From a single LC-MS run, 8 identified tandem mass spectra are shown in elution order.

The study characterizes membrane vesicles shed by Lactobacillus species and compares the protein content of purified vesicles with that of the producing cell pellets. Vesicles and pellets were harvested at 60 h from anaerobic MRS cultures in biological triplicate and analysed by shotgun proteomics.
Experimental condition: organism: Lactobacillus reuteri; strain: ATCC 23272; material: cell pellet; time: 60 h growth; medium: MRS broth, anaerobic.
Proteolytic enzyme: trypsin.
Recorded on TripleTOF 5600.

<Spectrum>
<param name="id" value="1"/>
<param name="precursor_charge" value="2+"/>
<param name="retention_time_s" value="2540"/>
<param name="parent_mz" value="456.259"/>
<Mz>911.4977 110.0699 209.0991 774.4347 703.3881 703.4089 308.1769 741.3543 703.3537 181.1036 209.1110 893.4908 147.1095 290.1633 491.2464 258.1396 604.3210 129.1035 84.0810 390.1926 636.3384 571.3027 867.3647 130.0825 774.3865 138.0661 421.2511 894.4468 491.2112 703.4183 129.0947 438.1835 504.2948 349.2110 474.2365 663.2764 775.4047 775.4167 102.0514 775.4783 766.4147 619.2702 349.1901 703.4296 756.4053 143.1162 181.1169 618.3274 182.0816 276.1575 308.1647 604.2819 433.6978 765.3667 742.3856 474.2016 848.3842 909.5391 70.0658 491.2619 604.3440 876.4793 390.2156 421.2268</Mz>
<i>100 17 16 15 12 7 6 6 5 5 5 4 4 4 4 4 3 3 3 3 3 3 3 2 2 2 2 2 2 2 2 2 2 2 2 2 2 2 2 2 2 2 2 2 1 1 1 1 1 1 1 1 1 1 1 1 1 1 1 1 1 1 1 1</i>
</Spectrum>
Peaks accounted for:
147.1095  y1 +K
276.1575  y2 +E
390.1926  y3 +N
491.2464  y4 +T
604.3210  y5 +I
703.3881  y6 +V
774.4347  y7 +A
209.0991  b2 +HA
308.1769  b3 +V
421.2511  b4 +I
636.3384  b6 +TN
765.3667  b7 +E
129.1035  y1-H2O
130.0825  y1-NH3
258.1396  y2-H2O
474.2016  y4-NH3
756.4053  y7-H2O
290.1633  b3-H2O
504.2948  b5-H2O
618.3274  b6-H2O
181.1036  a2
84.0810  immonium K-NH3
102.0514  immonium E
110.0699  immonium H
Sequence: HAVITNEK
Confidence: 99%
Competing matches: none found
Formula: C39H66N12O13
Monoisotopic mass: 910.4872 Da
Protein: Iron-containing alcohol dehydrogenase (Lreu_0030, A5VHI2)
Order not shown by the fragments: none

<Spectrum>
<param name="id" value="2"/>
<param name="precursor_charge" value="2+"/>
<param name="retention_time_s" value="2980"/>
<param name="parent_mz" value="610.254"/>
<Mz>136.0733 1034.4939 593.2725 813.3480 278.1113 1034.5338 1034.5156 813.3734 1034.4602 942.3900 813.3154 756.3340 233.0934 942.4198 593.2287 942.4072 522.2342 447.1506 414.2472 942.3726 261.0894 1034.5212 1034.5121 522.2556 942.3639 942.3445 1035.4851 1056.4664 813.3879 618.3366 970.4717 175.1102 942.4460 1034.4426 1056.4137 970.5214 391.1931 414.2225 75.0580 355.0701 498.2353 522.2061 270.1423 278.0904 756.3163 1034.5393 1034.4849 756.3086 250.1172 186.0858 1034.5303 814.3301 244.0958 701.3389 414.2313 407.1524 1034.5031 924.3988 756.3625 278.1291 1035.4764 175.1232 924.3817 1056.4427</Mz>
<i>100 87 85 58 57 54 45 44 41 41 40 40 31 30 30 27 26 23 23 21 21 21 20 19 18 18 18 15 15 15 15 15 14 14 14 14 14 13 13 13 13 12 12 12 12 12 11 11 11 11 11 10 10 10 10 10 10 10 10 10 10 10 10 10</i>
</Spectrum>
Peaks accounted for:
175.1232  y1 +R
391.1931  y3 +TD
522.2342  y4 +M
593.2725  y5 +A
756.3340  y6 +Y
813.3480  y7 +G
942.3900  y8 +E
1056.4427  y9 +N
278.1113  b2 +YN
407.1524  b3 +E
924.3817  y8-H2O
261.0894  b2-NH3
447.1506  b4-NH3
250.1172  a2
136.0733  immonium Y
Sequence: YNEGYAMTDR
Confidence: 99%
Competing matches: none found
Formula: C51H74N14O19S
Monoisotopic mass: 1218.4975 Da
Protein: dextransucrase (Lreu_1346, A5VL73)
Order not shown by the fragments: T8-D9

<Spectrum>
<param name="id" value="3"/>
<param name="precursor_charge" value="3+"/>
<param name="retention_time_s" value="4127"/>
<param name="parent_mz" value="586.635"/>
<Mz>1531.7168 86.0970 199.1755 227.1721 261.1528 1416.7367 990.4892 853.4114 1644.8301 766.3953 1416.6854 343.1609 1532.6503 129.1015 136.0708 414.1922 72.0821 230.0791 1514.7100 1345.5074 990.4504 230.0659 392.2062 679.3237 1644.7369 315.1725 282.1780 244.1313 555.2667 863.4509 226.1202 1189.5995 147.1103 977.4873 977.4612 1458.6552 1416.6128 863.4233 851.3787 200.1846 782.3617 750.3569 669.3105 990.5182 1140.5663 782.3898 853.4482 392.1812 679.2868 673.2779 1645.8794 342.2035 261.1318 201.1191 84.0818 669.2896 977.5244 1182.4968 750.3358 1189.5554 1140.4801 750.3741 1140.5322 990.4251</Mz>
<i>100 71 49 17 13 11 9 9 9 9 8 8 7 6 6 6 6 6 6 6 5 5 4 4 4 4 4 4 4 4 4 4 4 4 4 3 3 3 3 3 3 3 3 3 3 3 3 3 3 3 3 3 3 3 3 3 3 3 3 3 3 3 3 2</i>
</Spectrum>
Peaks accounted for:
147.1103  y1 +K
261.1528  y2 +N
392.2062  y3 +M
555.2667  y4 +Y
669.3105  y5 +N
782.3898  y6 +L
853.4114  y7 +A
990.4892  y8 +H
1189.5995  y10 +AQ
1416.6854  y13 +GGL
1531.7168  y14 +D
766.3953  y14++
1644.8301  y15 +I
227.1721  b2 +LI
342.2035  b3 +D
129.1015  y1-H2O
244.1313  y2-NH3
1514.7100  y14-NH3
199.1755  a2
230.0791  internal-DGG
343.1609  internal-IDGG
84.0818  immonium K-NH3
86.0970  immonium L/I
Sequence: LIDGGLAQHALNYMNK
Confidence: 99%
Competing matches: none found
Formula: C77H124N22O23S
Monoisotopic mass: 1756.8930 Da
Protein: Dihydrolipoamide acetyltransferase component of pyruvate dehydrogenase complex (Lreu_0633, A5VJ74)
Order not shown by the fragments: G4-L6, A7-Q8

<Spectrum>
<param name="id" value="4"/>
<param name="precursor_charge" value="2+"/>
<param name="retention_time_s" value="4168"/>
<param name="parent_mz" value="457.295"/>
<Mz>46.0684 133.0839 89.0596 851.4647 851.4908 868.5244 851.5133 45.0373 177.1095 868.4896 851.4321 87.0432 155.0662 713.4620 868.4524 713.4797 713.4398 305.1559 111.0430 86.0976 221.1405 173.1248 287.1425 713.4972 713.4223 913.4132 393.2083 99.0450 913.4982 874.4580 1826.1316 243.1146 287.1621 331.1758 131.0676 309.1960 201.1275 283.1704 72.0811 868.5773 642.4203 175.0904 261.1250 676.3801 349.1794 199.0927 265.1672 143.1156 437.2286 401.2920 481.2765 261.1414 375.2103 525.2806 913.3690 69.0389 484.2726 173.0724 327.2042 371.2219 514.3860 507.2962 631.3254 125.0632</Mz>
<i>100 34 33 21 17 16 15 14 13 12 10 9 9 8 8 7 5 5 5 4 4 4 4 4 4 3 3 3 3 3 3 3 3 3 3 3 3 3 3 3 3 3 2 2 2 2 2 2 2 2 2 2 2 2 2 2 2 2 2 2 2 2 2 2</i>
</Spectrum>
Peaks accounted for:
401.2920  y3 +ILR
514.3860  y4 +I
642.4203  y5 +Q
713.4620  y6 +A
201.1275  b2 +SI
173.1248  a2
86.0976  immonium L/I
Sequence: SIAQIILR
Confidence: 90%
Competing matches: none found
Formula: C41H76N12O11
Monoisotopic mass: 912.5757 Da
Protein: Aldo/keto reductase (Lreu_1786, A5VMF1)
Order not shown by the fragments: S1-I2, I6-R8

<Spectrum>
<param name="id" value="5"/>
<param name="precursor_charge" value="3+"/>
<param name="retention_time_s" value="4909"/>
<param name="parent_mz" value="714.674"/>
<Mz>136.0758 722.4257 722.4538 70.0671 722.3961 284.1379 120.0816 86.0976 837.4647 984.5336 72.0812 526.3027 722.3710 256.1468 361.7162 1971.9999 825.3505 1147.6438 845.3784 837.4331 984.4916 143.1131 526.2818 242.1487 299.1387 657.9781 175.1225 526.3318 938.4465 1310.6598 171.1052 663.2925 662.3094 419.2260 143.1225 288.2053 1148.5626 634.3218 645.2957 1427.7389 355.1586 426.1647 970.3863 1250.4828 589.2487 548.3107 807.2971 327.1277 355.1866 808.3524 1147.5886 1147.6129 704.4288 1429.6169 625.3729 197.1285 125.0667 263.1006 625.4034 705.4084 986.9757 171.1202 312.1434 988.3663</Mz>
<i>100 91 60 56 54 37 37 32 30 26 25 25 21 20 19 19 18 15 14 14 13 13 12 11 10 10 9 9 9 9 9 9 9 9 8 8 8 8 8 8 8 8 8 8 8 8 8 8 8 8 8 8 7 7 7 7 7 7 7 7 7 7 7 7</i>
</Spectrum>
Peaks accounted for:
175.1225  y1 +R
288.2053  y2 +L
526.3027  y4 +TH
625.3729  y5 +V
722.4257  y6 +P
361.7162  y6++
837.4647  y7 +D
419.2260  y7++
984.5336  y8 +F
1147.5886  y9 +Y
1310.6598  y10 +Y
1971.9999  y16
657.9781  y16+++
171.1202  b2 +VA
984.4916  b17++
704.4288  y6-H2O
705.4084  y6-NH3
143.1225  a2
197.1285  internal-PV
256.1468  internal-PW-CO
263.1006  internal-FD
284.1379  internal-PW
426.1647  internal-YFD
70.0671  immonium P
72.0812  immonium V
86.0976  immonium L/I
120.0816  immonium F
136.0758  immonium Y
Sequence: VAPWAGSYYYFDPVTHLR
Confidence: 99%
Competing matches: none found
Formula: C104H140N24O26
Monoisotopic mass: 2141.0371 Da
Protein: dextransucrase (Lreu_1346, A5VL73)
Order not shown by the fragments: V1-A2, P3-Y8, T15-H16

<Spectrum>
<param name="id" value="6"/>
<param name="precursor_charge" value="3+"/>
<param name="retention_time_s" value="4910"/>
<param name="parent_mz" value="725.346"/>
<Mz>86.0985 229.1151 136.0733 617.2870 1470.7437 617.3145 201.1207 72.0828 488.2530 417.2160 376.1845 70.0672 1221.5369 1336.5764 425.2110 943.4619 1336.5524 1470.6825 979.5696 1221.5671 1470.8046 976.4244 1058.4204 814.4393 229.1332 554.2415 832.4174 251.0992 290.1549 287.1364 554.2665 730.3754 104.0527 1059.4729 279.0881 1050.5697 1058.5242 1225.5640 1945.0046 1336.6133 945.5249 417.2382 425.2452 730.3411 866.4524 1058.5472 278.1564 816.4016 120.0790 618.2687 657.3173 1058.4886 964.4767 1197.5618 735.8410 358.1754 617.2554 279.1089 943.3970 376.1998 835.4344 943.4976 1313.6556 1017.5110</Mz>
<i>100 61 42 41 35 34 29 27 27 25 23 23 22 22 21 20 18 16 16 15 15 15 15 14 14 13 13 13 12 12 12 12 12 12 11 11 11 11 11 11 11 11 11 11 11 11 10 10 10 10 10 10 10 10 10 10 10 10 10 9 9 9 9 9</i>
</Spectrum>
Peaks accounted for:
417.2160  y4
488.2530  y5 +A
617.2870  y6 +E
730.3754  y7 +I
976.4244  y9 +DM
835.4344  b9
964.4767  b10 +E
1313.6556  b13 +AYD
657.3173  b13++
943.4619  b19++
1017.5110  b11-H2O
86.0985  immonium L/I
104.0527  immonium M
136.0733  immonium Y
Sequence: AAGGIHSLQEAYDMIEAGANR
Confidence: 90%
Competing matches: none found
Formula: C91H144N28O32S
Monoisotopic mass: 2173.0222 Da
Protein: Deoxyribose-phosphate aldolase (deoC, A5VHQ9)
Order not shown by the fragments: A1-Q9, A11-Y12, G18-A19, N20-R21

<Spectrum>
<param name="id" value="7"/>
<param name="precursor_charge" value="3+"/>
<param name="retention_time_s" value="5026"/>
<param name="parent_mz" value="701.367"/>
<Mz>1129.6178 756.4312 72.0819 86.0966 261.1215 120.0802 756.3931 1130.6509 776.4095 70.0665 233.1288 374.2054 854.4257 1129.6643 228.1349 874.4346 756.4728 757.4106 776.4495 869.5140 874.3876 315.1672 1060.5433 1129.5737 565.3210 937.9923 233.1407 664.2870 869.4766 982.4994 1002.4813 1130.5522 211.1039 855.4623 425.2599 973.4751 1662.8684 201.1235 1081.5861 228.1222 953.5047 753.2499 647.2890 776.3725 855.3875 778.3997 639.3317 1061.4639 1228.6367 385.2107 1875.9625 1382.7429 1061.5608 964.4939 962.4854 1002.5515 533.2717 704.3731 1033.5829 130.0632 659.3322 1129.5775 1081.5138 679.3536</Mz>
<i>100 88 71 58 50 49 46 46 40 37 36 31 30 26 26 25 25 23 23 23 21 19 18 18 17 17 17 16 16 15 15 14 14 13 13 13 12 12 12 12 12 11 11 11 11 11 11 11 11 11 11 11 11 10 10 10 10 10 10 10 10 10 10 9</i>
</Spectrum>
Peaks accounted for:
756.4312  y6
869.5140  y7 +L
1129.6178  y9 +PY
565.3210  y9++
315.1672  b3 +NSL
664.2870  b6 +YAD
874.4346  b8 +PL
973.4751  b9 +V
374.2054  internal-PYL
70.0665  immonium P
72.0819  immonium V
86.0966  immonium L/I
Sequence: NSLYADPLVPYLPELIER
Confidence: 85%
Competing matches: none found
Formula: C98H152N22O29
Monoisotopic mass: 2101.1096 Da
Protein: 3-beta hydroxysteroid dehydrogenase/isomerase (Lreu_0182, A5VHX8)
Order not shown by the fragments: N1-L3, Y4-D6, P7-L8, P10-Y11, P13-R18

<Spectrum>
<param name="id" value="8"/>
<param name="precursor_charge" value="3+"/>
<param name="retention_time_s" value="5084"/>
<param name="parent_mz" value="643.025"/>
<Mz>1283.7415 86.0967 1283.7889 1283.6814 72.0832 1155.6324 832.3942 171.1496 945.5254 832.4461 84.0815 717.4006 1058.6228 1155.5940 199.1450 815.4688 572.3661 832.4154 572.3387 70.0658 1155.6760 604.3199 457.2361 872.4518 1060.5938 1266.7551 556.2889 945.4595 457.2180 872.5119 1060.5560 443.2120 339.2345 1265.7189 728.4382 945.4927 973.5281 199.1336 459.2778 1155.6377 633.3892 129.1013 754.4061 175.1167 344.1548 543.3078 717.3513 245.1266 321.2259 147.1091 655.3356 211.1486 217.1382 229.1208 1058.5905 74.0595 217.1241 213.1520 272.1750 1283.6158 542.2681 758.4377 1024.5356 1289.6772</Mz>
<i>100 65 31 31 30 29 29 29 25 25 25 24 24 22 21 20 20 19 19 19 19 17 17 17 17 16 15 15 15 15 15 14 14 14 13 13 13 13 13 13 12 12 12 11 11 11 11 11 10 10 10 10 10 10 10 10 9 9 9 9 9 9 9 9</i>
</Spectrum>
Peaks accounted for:
175.1167  y1 +R
459.2778  y4 +NAV
572.3387  y5 +L
758.4377  y7 +SV
815.4688  y8 +G
872.5119  y9 +G
973.5281  y10 +T
1060.5560  y11 +S
199.1450  b2 +VV
754.4061  b7
1155.6377  y12-H2O
171.1496  a2
443.2120  internal-VIDD
457.2180  internal-IDDL
72.0832  immonium V
74.0595  immonium T
86.0967  immonium L/I
Sequence: VVVIDDLISTGGSVLNAVR
Confidence: 99%
Competing matches: none found
Formula: C84H147N23O28
Monoisotopic mass: 1926.0786 Da
Protein: Orotate phosphoribosyltransferase (pyrE, A5VHS5)
Order not shown by the fragments: V3-L7, S13-V14, N16-V18
Probably mixed in: KPLIDIFANPR/2 at m/z 642.37, with b3 339.2345, y5 604.3199, y6 717.4006, y7 832.4154, y8 945.4927, y9 1058.5905